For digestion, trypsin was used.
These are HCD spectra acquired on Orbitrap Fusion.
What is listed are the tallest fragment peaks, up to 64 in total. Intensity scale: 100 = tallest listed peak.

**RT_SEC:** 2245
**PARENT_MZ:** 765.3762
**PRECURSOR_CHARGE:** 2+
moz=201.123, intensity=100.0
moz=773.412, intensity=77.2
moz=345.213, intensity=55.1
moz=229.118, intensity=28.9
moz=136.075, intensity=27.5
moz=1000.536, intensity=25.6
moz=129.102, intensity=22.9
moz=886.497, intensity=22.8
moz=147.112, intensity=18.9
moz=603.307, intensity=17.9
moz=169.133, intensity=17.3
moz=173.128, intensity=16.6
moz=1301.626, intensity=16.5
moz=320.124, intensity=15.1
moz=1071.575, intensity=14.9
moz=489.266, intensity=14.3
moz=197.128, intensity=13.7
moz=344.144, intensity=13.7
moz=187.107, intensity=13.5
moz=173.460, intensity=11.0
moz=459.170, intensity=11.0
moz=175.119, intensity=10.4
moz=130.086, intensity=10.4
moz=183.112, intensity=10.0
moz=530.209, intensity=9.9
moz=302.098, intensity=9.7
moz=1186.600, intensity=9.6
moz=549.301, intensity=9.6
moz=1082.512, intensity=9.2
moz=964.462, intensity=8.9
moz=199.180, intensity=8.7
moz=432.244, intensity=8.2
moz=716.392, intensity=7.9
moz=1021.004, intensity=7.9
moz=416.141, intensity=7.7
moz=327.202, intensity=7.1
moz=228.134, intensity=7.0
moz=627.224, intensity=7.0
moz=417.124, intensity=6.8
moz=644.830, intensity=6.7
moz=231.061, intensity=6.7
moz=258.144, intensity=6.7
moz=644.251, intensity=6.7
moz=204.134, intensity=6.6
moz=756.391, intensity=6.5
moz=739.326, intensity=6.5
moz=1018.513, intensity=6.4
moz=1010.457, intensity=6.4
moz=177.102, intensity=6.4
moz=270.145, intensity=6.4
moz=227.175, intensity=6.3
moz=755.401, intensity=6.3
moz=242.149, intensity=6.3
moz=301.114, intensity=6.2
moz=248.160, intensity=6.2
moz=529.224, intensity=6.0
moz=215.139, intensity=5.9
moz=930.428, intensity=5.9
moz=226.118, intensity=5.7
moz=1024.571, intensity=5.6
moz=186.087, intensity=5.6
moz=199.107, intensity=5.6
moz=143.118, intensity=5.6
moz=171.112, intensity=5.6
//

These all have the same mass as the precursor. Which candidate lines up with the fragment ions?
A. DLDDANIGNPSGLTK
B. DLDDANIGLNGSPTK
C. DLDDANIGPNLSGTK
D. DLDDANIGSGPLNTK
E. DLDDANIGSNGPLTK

B.

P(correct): 99%
Peak labels:
129.10  y1-H2O
130.09  y1-NH3
143.12  internal IG-CO
147.11  y1
171.11  internal IG
186.09  internal AN
199.11  internal PT
201.12  a2
228.13  internal NI
229.12  b2
231.06  internal DD
248.16  y2
301.11  internal DAN
302.10  internal DDA
327.20  y3-H2O
344.14  b3
345.21  y3
416.14  internal DDAN
432.24  y4
459.17  b4
489.27  y5
530.21  b5
603.31  y6
627.22  b6-NH3
644.25  b6
716.39  y7
739.33  b7-H2O
755.40  y8-H2O
756.39  y8-NH3
773.41  y8
886.50  y9
1000.54  y10
1071.58  y11
1186.60  y12
1301.63  y13